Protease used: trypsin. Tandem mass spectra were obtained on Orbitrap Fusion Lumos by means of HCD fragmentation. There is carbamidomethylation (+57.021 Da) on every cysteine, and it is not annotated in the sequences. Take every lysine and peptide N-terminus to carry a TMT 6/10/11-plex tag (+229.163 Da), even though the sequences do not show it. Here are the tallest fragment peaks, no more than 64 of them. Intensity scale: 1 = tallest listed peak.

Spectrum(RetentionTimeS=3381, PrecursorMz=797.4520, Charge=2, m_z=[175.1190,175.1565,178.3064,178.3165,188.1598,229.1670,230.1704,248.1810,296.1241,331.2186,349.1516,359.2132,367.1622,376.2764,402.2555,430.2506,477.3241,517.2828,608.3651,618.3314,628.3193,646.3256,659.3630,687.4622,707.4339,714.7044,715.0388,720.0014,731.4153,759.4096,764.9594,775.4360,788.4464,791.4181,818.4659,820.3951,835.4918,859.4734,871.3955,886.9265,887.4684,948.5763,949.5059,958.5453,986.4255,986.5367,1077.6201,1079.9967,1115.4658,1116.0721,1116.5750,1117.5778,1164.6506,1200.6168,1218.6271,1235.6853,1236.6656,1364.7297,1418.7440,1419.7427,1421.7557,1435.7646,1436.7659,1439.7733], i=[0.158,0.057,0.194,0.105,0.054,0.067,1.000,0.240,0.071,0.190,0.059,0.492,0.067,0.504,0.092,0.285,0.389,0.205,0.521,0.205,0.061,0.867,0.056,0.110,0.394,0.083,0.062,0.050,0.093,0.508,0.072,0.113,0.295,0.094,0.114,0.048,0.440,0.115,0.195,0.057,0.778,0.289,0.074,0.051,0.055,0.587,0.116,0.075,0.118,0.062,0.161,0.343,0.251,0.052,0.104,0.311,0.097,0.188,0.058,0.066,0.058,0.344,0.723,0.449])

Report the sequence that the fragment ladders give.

Precursor at m/z 797.4520 and 2+, hence neutral mass 1592.889 Da.

y ladder as read from the C-terminus, with water plus a proton (19.018) as the base:
y1 376.2764: +357.2586 = K(+229.16)
y2 477.3241: +101.0477 = T
y3 608.3651: +131.0410 = M
y4 707.4339: +99.0688 = V
y5 835.4918: +128.0579 = Q
y6 948.5763: +113.0845 = L/I
y7 1077.6201: +129.0438 = E
y8 1164.6506: +87.0305 = S
y9 1235.6853: +71.0347 = A
Gap between the last y ion and the whole peptide (MH+): 358.21 = E with the terminal +229.16

b series (read from the N-terminus; start 1.007, a proton):
b1 359.2132: +358.2059 = E with the terminal +229.16
b2 430.2506: +71.0374 = A
b3 517.2828: +87.0322 = S
b4 646.3256: +129.0428 = E
b5 759.4096: +113.0840 = L/I
b6 887.4684: +128.0588 = Q
b7 986.5367: +99.0683 = V
b8 1117.5778: +131.0411 = M
b9 1218.6271: +101.0493 = T
Spacing between the final b ion and MH+ minus water: 357.26 = K(+229.16)

So the match is EASEIQVMTK, and its mass works out to 1592.885 Da. The mass differences alone cannot distinguish L from I.

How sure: 0.99
Annotated peaks:
- 376.2764: y1
- 477.3241: y2
- 608.3651: y3
- 707.4339: y4
- 835.4918: y5
- 948.5763: y6
- 1077.6201: y7
- 1164.6506: y8
- 1235.6853: y9
- 359.2132: b1
- 430.2506: b2
- 517.2828: b3
- 646.3256: b4
- 759.4096: b5
- 887.4684: b6
- 986.5367: b7
- 1117.5778: b8
- 1218.6271: b9
- 818.4659: y5-NH3
- 628.3193: b4-H2O
- 1200.6168: b9-H2O
- 331.2186: a1
- 402.2555: a2
- 618.3314: a4
- 731.4153: a5
- 859.4734: a6
- 958.5453: a7
- 788.4464: p-H2O 2+
- 230.1704: cleaved tag